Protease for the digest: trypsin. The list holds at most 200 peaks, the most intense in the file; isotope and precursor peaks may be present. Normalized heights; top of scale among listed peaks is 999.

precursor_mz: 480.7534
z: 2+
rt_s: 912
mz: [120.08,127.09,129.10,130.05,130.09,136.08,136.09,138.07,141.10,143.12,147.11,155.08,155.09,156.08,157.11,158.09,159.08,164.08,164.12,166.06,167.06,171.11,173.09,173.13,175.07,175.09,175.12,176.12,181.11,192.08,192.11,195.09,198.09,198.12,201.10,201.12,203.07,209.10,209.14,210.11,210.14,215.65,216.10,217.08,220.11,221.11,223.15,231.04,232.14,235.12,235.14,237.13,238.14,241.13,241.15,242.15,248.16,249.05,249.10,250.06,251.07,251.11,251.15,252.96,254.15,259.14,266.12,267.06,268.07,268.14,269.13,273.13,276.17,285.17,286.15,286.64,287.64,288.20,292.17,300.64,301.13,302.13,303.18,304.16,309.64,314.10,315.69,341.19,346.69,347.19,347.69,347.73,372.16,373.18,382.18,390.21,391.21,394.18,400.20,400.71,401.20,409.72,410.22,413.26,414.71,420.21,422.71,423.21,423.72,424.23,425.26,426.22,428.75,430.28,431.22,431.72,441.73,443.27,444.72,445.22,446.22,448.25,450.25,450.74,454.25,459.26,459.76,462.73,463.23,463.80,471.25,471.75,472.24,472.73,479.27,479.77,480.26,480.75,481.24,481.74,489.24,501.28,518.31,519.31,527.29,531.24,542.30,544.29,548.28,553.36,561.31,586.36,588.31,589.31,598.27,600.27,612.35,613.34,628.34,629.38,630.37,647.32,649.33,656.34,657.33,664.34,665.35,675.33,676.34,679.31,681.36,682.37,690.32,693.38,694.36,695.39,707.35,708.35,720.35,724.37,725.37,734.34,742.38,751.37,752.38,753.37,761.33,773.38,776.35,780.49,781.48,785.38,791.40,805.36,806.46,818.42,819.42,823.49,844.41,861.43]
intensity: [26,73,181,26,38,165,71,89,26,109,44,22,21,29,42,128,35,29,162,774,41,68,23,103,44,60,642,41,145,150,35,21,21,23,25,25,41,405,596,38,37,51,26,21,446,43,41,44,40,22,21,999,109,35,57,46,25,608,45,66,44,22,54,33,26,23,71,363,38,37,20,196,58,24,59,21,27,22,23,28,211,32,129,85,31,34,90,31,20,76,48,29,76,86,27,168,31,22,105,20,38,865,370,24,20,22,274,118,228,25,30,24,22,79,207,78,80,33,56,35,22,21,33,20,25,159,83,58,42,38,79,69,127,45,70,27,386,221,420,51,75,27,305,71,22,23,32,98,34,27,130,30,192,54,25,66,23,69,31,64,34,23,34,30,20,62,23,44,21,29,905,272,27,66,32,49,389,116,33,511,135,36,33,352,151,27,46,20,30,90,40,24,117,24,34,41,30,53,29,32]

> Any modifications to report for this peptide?
Yes, namely carbamylation on K4.

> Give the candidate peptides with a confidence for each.
VHYK[Carbamyl]NTR
Confidence: 90%
Other possibilities: none

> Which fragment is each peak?
136.08 Y immonium; 157.11 y_1-18; 158.09 y_1-17; 175.12 y_1; 209.14 a_2; 210.14 a_2 M+1; 237.13 b_2; 238.14 b_2 M+1; 259.14 y_2-17; 276.17 y_2; 286.15 b_4^2; 373.18 y_3-17; 382.18 b_3-18; 390.21 y_3; 391.21 y_3 M+1; 400.20 b_3; 401.20 b_3 M+1; 422.71 y_6-17^2; 423.21 y_6-17^2 M+1; 431.22 y_6^2; 431.72 y_6^2 M+1; 472.24 precursor-17^2; 480.75 precursor^2; 544.29 y_4-17; 561.31 y_4; 707.35 y_5-17; 708.35 y_5-17 M+1; 724.37 y_5; 725.37 y_5 M+1; 844.41 y_6-17; 861.43 y_6

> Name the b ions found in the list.
b2, b3 and b4.

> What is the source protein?
Ribosomal protein rpl17 (PTSG_04745, F2U9K7, Salpingoeca rosetta), residues 24 to 30.

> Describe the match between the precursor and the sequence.
Against the calculated m/z of 480.7541, the error is -1.5 ppm.

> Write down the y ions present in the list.
y1, y2, y3, y4, y5 and y6.